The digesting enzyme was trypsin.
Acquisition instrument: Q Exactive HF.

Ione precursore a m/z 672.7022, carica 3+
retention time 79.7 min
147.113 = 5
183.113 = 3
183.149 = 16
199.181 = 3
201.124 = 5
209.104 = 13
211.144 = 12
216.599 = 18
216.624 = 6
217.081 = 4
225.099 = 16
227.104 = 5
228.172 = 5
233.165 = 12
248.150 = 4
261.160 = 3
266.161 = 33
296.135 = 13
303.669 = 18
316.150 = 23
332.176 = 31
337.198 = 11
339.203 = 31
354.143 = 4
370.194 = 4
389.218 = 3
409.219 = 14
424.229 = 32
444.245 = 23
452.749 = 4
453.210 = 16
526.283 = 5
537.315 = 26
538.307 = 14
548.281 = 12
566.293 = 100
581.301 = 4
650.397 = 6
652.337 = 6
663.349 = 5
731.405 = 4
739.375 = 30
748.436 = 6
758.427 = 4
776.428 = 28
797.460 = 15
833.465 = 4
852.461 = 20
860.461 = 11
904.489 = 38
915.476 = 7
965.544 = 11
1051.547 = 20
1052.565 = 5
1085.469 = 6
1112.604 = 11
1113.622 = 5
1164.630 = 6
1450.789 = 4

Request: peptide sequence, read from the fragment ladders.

The precursor is at m/z 672.7022, its charge is 3+, and its neutral mass is 2015.085 Da.

Beginning at water plus a proton (19.018), read the y ions from the C-terminus:
y? 316.150: +297.132 = a stretch of undetermined residues
y? 444.245: +128.095 = K
y? 581.301: +137.056 = H
y? 652.337: +71.036 = A
y? 739.375: +87.038 = S
y? 852.461: +113.086 = L/I
y? 965.544: +113.083 = L/I
y? 1112.604: +147.060 = F
y? 1450.789: +338.185 = a stretch of undetermined residues
Subtract the last y ion from the whole peptide (MH+): 565.30 = a stretch of undetermined residues

b series (read from the N-terminus; start 1.007, a proton):
b2 225.099: +224.092 = a gap consistent with H + S
b3 354.143: +129.044 = E
b4 453.210: +99.067 = V
b5 566.293: +113.083 = L/I
b6 663.349: +97.056 = P
b7 776.428: +113.079 = L/I
b8 904.489: +128.061 = Q
b9 1051.547: +147.058 = F
b10 1164.630: +113.083 = L/I

These singly charged ions give only part of the sequence: [224.092 Da]EVLPLQFLLSAHK[297.132 Da]. Any L could be I.

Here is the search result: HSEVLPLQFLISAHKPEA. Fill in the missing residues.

HS weighs 224.091, for the gap of 224.092.
PEA weighs 297.132, for the gap of 297.132.
The whole peptide comes to 2015.084 Da, against 2015.085 measured.

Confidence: 0.99
Peak assignments: y3+ = 316.150, y4+ = 444.245, y5+ = 581.301, y6+ = 652.337, y7+ = 739.375, y7++ = 370.194, y8+ = 852.461, y9+ = 965.544, y10+ = 1112.604, y13+ = 1450.789, b2+ = 225.099, b3+ = 354.143, b4+ = 453.210, b4++ = 227.104, b5+ = 566.293, b6+ = 663.349, b6++ = 332.176, b7+ = 776.428, b8+ = 904.489, b8++ = 452.749, b9+ = 1051.547, b9++ = 526.283, b10+ = 1164.630, b5-H2O+ = 548.281, b7-H2O+ = 758.427, a7+ = 748.436, internal IS-H2O = 183.113, internal LP-CO = 183.149, internal IS = 201.124, internal AH = 209.104, internal LP = 211.144, internal SE = 217.081, internal FL-CO = 233.165, internal FL = 261.160, internal HK = 266.161, internal SAH = 296.135, internal AHK = 337.198, internal PLQ = 339.203, internal LQF = 389.218, internal ISAH = 409.219, internal SAHK = 424.229